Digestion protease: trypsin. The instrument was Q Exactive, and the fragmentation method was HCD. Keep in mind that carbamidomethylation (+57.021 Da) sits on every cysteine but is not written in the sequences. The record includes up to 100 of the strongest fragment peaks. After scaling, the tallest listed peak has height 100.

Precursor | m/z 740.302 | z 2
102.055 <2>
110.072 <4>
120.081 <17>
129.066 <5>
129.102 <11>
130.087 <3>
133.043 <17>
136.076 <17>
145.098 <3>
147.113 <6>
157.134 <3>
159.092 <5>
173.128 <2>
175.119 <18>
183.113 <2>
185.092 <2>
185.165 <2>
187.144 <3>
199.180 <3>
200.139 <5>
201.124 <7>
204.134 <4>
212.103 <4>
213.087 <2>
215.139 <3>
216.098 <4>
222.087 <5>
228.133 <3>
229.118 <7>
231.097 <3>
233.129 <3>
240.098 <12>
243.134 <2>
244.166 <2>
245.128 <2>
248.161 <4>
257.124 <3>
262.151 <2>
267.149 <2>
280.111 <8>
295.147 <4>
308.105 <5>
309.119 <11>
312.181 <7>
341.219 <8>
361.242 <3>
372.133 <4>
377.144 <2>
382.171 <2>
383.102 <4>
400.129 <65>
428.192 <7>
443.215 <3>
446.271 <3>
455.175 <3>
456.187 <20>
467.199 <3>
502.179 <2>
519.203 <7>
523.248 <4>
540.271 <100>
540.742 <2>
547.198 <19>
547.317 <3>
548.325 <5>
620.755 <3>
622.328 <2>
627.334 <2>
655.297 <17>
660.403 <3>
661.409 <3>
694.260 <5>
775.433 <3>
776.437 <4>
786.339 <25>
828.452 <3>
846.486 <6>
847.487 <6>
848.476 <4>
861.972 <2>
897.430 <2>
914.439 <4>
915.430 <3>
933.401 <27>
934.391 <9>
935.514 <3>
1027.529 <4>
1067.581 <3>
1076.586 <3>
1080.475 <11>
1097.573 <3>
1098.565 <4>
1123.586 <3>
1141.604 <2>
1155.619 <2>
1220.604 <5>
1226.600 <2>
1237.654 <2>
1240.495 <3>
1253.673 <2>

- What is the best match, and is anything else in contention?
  {"(pyro)-QQCFFMDPMHR": "99%"}

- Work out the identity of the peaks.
  imm(H) 110.072 | imm(F) 120.081 | imm(C(cam)) 133.043 | y1 175.119 | internal DP-CO 185.092 | a2 212.103 | internal DP 213.087 | b2-H2O 222.087 | b2 240.098 | internal FF-CO 267.149 | internal CF-CO 280.111 | internal FF 295.147 | internal CF 308.105 | y2 312.181 | a3 372.133 | b3-NH3 383.102 | b3 400.129 | y3 443.215 | internal CFF 455.175 | a4 519.203 | y4-NH3 523.248 | y4 540.271 | y8^2 540.742 | b4 547.198 | y9^2 620.755 | y5 655.297 | b5 694.260 | y6 786.339 | y7 933.401 | y8 1080.475 | y9 1240.495